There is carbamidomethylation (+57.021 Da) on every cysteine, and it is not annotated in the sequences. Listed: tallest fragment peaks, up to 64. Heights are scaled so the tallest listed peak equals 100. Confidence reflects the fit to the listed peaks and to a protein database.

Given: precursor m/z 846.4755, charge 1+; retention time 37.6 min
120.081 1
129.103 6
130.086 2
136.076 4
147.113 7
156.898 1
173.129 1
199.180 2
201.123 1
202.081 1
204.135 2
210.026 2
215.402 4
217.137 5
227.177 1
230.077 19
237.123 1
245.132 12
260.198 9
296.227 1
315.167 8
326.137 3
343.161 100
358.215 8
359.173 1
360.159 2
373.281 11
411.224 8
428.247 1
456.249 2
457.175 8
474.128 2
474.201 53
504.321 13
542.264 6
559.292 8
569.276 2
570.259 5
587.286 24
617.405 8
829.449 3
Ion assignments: 147.113 y1, 260.198 y2, 373.281 y3, 504.321 y4, 617.405 y5, 230.077 b2, 343.161 b3, 474.201 b4, 587.286 b5, 129.103 y1-H2O, 457.175 b4-NH3, 569.276 b5-H2O, 570.259 b5-NH3, 202.081 a2, 315.167 a3, 559.292 a5, 829.449 parent-NH3, 199.180 internal LI-CO, 217.137 internal IM-CO, 227.177 internal LI, 245.132 internal IM, 358.215 internal IML, 360.159 internal DIM
Best match: NDIMLIK - high
Calculated monoisotopic mass: 845.4681 Da
Order not fixed by the main ion series: N1-D2

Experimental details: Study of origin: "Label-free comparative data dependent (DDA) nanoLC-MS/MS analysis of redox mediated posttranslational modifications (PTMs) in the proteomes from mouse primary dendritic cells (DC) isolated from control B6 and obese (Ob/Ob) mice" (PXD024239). The sample under study is from Mus musculus. The study asks whether obesity and type 2 diabetes-like metabolic conditions increase glycation, glycoxidation and carbonylation of proteins in antigen presenting cells. Dendritic cells were isolated from leptin-deficient Ob/Ob mice and age-matched C57BL/6 controls in biological triplicates, and label-free bottom-up proteomics mapped redox-mediated post-translational modifications. The peptides come from proteins digested with trypsin. Spectra were acquired on Q Exactive HF.